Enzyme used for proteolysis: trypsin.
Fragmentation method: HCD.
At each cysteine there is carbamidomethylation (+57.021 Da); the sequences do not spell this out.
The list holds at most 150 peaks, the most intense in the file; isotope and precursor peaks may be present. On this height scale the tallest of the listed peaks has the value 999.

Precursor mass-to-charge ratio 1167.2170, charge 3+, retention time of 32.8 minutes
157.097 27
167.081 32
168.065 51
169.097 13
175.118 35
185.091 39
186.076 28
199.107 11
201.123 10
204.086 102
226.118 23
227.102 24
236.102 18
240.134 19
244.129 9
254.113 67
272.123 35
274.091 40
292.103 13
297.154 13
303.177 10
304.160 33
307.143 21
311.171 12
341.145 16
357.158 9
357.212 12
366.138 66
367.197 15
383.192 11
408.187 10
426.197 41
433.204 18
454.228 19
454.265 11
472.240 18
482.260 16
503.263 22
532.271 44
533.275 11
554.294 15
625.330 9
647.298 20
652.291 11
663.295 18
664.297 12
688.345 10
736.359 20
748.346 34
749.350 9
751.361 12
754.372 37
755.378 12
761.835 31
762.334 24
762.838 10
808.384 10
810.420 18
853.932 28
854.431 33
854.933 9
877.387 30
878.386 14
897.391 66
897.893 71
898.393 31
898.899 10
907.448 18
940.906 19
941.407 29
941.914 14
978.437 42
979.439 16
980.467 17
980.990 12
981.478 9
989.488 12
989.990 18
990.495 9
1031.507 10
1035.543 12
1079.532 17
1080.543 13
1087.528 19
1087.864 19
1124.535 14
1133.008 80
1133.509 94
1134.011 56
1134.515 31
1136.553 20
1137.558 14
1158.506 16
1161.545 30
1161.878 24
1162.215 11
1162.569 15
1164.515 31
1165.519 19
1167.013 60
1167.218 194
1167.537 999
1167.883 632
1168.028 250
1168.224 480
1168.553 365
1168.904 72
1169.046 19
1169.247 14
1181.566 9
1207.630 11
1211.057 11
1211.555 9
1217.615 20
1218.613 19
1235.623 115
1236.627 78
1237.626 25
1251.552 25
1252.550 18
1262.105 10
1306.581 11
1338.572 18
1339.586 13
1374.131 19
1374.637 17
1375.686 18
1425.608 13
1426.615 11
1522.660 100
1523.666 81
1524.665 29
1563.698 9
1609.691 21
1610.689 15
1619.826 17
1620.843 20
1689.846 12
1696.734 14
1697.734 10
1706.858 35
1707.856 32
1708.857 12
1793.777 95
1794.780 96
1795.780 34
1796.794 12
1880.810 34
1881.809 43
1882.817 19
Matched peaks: 175.118 y1 | 304.160 y2 | 433.204 y3 | 532.271 y4 | 647.298 y5 | 748.346 y6 | 877.387 y7 | 978.437 y8 | 1164.515 y9 | 1251.552 y10 | 1338.572 y11 | 1425.608 y12 | 1522.660 y13 | 761.835 y13++ | 1609.691 y14 | 1696.734 y15 | 1793.777 y16 | 897.391 y16++ | 1880.810 y17 | 940.906 y17++ | 1133.008 y21++ | 1211.057 y23++ | 554.294 b6 | 625.330 b7 | 754.372 b8 | 980.467 b10 | 1079.532 b11 | 1136.553 b12 | 1235.623 b13 | 1619.826 b17 | 810.420 b17++ | 1706.858 b18 | 853.932 b18++ | 989.488 b21++ | 311.171 b3-H2O | 736.359 b8-H2O | 1217.615 b13-H2O | 1207.630 a13 | 1161.545 p-NH3+++ | 1167.218 p+++ | 157.097 internal VG | 167.081 internal PS-H2O | 185.091 internal PS | 199.107 internal EP-CO | 201.123 internal SL | 226.118 internal PGA | 227.102 internal EP | 254.113 internal AAE-H2O | 272.123 internal AAE | 297.154 internal PGAA | 383.192 internal PEVG | 426.197 internal PGAAE | 472.240 internal PSSLS | 482.260 internal PEVGV | 533.275 y4 M+1 | 749.350 y6 M+1 | 755.378 b8 M+1 | 762.334 y13++ M+1 | 762.838 y13++ M+2 | 854.431 b18++ M+1 | 854.933 b18++ M+2 | 878.386 y7 M+1 | 897.893 y16++ M+1 | 898.393 y16++ M+2 | 898.899 y16++ M+3 | 941.407 y17++ M+1 | 941.914 y17++ M+2 | 979.439 y8 M+1 | 981.478 b10 M+1 | 989.990 b21++ M+1 | 990.495 b21++ M+2 | 1080.543 b11 M+1 | 1133.509 y21++ M+1 | 1134.011 y21++ M+2 | 1134.515 y21++ M+3 | 1137.558 b12 M+1 | 1161.878 p-NH3+++ M+1 | 1162.215 p-NH3+++ M+2 | 1165.519 y9 M+1 | 1211.555 y23++ M+1 | 1218.613 b13-H2O M+1 | 1236.627 b13 M+1 | 1237.626 b13 M+2 | 1252.550 y10 M+1 | 1339.586 y11 M+1 | 1426.615 y12 M+1 | 1523.666 y13 M+1 | 1524.665 y13 M+2 | 1610.689 y14 M+1 | 1620.843 b17 M+1 | 1697.734 y15 M+1 | 1707.856 b18 M+1 | 1708.857 b18 M+2 | 1794.780 y16 M+1 | 1795.780 y16 M+2 | 1796.794 y16 M+3 | 1881.809 y17 M+1 | 1882.817 y17 M+2
Putative IDs:
1) EAKPGAAEPEVGVPSSLSPSSPSSSWTETDVEER | near certain, 99%
Molecular formula: C148H231N39O59; Error: +0.5 ppm; Share of listed intensity explained: 45%; Bond coverage: 24 of 33; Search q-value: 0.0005; Measured neutral mass: 3498.629 Da